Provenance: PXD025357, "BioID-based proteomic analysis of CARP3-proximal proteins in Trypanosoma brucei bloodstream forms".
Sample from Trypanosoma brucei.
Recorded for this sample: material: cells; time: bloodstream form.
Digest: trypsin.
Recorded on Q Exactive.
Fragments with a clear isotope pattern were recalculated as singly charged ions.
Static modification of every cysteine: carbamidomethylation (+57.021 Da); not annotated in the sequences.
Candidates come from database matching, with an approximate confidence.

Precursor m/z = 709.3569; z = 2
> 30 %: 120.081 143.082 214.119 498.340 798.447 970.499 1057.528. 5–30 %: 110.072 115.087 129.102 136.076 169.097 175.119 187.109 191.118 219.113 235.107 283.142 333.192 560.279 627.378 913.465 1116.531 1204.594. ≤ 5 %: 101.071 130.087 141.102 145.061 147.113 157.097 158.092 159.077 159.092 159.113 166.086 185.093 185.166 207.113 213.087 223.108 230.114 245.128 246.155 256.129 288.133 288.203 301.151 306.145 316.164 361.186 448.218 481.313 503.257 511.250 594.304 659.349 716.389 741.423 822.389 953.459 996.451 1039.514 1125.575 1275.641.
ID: AAAFSGDGNEPIIR
Confidence: very high, 99%
Calculated monoisotopic mass: 1416.6997 Da
Error: -0.3 ppm
Intensity explained: 76%
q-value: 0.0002
Species: Trypanosoma brucei
Measured neutral mass: 1416.699 Da
Ion assignments: y1 +R 175.119 | y2 +I 288.203 | y4 +PI 498.340 | y5 +E 627.378 | y6 +N 741.423 | y7 +G 798.447 | y8 +D 913.465 | y9 +G 970.499 | y10 +S 1057.528 | y11 +F 1204.594 | y12 +A 1275.641 | b2 +AA 143.082 | b3 +A 214.119 | b4 +F 361.186 | b5 +S 448.218 | y1-NH3 158.092 | y4-NH3 481.313 | y9-NH3 953.459 | y10-H2O 1039.514 | a2 115.087 | a4 333.192 | internal SG 145.061 | internal AF-CO 191.118 | internal FS-CO 207.113 | internal AF 219.113 | internal FS 235.107 | internal AFS-H2O 288.133 | internal AFS 306.145 | imm. F 120.081